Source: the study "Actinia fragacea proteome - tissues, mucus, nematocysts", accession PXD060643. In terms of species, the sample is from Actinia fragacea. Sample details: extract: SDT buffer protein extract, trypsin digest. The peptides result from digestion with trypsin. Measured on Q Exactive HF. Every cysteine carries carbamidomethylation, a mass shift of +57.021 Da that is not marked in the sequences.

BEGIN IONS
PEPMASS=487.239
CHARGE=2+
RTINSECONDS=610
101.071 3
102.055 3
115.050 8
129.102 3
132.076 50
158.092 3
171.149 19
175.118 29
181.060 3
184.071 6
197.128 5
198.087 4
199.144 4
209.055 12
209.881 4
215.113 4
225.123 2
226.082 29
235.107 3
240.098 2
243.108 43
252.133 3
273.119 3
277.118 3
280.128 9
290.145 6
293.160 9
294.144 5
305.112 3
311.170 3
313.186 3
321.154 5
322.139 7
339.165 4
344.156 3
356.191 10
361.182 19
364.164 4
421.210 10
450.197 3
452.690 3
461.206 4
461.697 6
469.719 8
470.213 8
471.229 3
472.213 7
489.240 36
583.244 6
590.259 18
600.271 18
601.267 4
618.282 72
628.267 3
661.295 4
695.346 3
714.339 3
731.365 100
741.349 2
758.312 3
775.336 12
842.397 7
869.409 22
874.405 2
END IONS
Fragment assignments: 175.118 is y1 +R | 290.145 is y2 +D | 361.182 is y3 +A | 489.240 is y4 +Q | 618.282 is y5 +E | 731.365 is y6 +L | 243.108 is b2 +NQ | 356.191 is b3 +L | 158.092 is y1-NH3 | 273.119 is y2-NH3 | 344.156 is y3-NH3 | 471.229 is y4-H2O | 472.213 is y4-NH3 | 600.271 is y5-H2O | 714.339 is y6-NH3 | 842.397 is y7-NH3 | 421.210 is y7-H2O(2+) | 226.082 is b2-NH3 | 339.165 is b3-NH3 | 215.113 is a2 | 101.071 is imm Q | 102.055 is imm E
Peptide call: NQLEQADR
Match probability: 99%
Competing matches: none found
Mods: none
Chemical formula: C38H64N14O16
Calculated monoisotopic mass: 972.4625 Da
Matched intensity: 59%
Cleavages seen: 6 of 7
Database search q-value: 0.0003
Source protein: Myosin heavy chain, striated muscle-like isoform X1 (LOC116299520, A0A6P8IE54)
Position in protein: 1680-1687
Neutral mass: 972.463 Da
Residues whose order the peaks leave open: N1-Q2